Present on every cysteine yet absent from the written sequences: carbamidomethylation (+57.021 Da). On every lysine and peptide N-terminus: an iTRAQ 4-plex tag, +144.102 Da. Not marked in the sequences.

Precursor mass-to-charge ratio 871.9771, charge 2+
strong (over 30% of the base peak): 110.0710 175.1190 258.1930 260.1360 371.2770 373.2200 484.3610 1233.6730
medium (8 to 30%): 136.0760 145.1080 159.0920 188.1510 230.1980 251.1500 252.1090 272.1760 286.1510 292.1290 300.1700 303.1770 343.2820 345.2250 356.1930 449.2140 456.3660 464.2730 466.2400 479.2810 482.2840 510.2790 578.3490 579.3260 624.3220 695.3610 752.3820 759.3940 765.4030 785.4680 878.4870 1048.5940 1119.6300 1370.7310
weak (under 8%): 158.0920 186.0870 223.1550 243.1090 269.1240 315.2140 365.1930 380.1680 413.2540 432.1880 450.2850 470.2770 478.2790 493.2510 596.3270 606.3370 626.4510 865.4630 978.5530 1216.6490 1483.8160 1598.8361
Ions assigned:
- y1, 175.1190
- y2, 303.1770
- y3, 466.2400
- y4, 579.3260
- y5, 765.4030
- y6, 878.4870
- y8, 1048.5940
- y9, 1119.6300
- y10, 1233.6730
- y11, 1370.7310
- y12, 1483.8160
- b1, 260.1360
- b2, 373.2200
- b3, 510.2790
- b4, 624.3220
- b5, 695.3610
- b6, 752.3820
- b7, 865.4630
- b8, 978.5530
- y1-NH3, 158.0920
- y2-NH3, 286.1510
- y3-NH3, 449.2140
- y10-NH3, 1216.6490
- a2, 345.2250
- a3, 482.2840
- a4, 596.3270
- int NA, 186.0870
- int LH-CO, 223.1550
- int NAG, 243.1090
- int LH, 251.1500
- int HN, 252.1090
- int LW-CO, 272.1760
- int YQ, 292.1290
- int LW, 300.1700
- int NAGI, 356.1930
- int LHN, 365.1930
- int HNAG, 380.1680
- int ILW, 413.2540
- int GILW, 470.2770
- imm(H), 110.0710
- imm(Y), 136.0760
- imm(W), 159.0920
- whole tag, 145.1080
Best hit: DLHNAGILWLYQR
Certainty: very high
Elemental formula: C78[13C]3H123N22[15N]O20
Calculated monoisotopic mass: 1741.9386 Da
Error: +0.6 ppm
Intensity explained: 64%
Bonds covered: 12 of 12
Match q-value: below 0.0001
Protein match: Alpha-N-acetylgalactosaminide alpha-2,6-sialyltransferase 2 (St6galnac2, P70277)
Location: 361-373
Organism: Mus musculus
Neutral mass: 1741.940 Da
Order taken from the database: none

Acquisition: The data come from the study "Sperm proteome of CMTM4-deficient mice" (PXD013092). Sample source (organism): Mus musculus. The sample: material: sperm; itraq mix: Cmtm4 knockout and wild type. Proteolysis: trypsin. What were the spectra measured on? Q Exactive.